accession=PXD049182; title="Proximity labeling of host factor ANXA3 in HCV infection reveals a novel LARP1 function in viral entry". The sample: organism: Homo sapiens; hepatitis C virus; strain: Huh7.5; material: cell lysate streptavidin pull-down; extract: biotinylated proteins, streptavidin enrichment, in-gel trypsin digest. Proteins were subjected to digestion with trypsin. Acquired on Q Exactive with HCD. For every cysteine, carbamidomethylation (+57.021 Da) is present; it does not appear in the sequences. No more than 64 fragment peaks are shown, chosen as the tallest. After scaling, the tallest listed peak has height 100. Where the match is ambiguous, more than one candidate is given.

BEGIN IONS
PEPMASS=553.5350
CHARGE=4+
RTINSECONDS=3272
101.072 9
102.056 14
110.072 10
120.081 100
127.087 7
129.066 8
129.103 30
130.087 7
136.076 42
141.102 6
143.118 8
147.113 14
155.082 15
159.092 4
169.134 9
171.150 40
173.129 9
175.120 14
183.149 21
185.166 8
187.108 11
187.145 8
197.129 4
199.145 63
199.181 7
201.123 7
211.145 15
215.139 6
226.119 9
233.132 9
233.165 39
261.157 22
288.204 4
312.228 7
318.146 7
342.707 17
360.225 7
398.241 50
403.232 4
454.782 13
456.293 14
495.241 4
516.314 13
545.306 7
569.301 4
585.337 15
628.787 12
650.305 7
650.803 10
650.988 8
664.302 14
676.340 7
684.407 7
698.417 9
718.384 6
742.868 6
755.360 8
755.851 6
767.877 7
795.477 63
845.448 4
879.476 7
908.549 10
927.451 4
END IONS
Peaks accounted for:
147.113: y1+ +K
360.225: y3+ +VN
516.314: y5+ +GV
684.407: y7+ +PA
342.707: y7++
767.877: y16++
927.451: y19++ +GYV
261.157: b2+ +FL
129.103: y1-H2O+
130.087: y1-NH3+
233.165: a2+
226.119: int PAG
318.146: int PGY
101.072: Imm-Q
120.081: Imm-F
136.076: Imm-Y
Call: FLPGYVGGIQEGAVTPAGVVNK with a calcium ion in place of two protons (+37.947 Da); the site is not settled, 0.40
Neutral mass: 2210.111 Da